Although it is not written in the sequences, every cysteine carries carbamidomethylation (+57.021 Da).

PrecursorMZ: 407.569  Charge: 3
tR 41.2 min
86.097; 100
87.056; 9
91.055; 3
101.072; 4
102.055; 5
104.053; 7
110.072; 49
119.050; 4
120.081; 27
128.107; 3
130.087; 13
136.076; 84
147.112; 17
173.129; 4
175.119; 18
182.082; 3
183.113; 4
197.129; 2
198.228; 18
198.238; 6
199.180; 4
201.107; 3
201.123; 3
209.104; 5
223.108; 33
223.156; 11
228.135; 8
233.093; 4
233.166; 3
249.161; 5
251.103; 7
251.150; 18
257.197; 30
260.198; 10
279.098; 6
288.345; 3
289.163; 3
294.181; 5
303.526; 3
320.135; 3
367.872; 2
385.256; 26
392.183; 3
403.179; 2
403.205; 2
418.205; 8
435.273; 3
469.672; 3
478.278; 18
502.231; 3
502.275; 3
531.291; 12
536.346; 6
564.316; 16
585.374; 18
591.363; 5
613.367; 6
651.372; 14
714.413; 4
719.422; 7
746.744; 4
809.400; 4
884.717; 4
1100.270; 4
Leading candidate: HLLNIQHAFK, 99%
Modified residues: none | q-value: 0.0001 | Precursor neutral mass: 1219.685 Da
What each peak is: imm(L/I) = 86.097, imm(N) = 87.056, imm(Q) = 101.072, imm(H) = 110.072, imm(F) = 120.081, y1-17 = 130.087, y1 = 147.112, y3^2 = 183.113, a2 = 223.156, b2 = 251.150, y2 = 294.181, b4 = 478.278, y4 = 502.275, b5 = 591.363, b6 = 719.422

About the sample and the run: The sample was taken from Schistosoma mansoni. Conditions of this sample: material: esophageal fragment; time: adult, 45 days after mouse infection. Proteolysis: trypsin.